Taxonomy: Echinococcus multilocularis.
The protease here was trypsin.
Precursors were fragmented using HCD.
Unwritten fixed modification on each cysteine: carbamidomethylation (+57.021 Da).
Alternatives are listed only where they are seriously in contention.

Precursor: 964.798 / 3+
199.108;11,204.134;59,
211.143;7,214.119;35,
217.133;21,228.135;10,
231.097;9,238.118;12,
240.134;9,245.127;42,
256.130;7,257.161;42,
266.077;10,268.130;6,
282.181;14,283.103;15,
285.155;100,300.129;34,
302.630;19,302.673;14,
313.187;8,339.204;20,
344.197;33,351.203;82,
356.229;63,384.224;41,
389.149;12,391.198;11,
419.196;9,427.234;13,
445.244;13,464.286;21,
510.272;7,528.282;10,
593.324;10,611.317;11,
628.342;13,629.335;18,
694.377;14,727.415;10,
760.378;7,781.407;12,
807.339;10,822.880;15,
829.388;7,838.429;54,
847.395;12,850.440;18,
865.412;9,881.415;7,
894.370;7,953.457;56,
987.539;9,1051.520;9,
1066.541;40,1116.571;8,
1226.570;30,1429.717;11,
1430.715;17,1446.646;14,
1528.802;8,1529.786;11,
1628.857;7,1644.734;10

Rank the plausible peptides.
1. GVGAVPFVTTTMSPTGYCLDGSTEIFGK (0.99)

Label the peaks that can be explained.
199.108 (int. PT), 204.134 (y2), 214.119 (b3), 217.133 (int. PF-CO), 228.135 (int. VGA), 231.097 (int. TE), 238.118 (int. PTG-H2O), 245.127 (int. PF), 256.130 (int. PTG), 257.161 (a4), 285.155 (b4), 344.197 (int. VPF), 351.203 (y3), 356.229 (a5), 384.224 (b5), 389.149 (int. CLD), 445.244 (int. PFVT), 464.286 (y4), 593.324 (y5), 628.342 (b7), 694.377 (y6), 727.415 (b8), 781.407 (y7), 822.880 (y15 2+), 838.429 (y8), 953.457 (y9), 1066.541 (y10), 1226.570 (y11), 1446.646 (y13)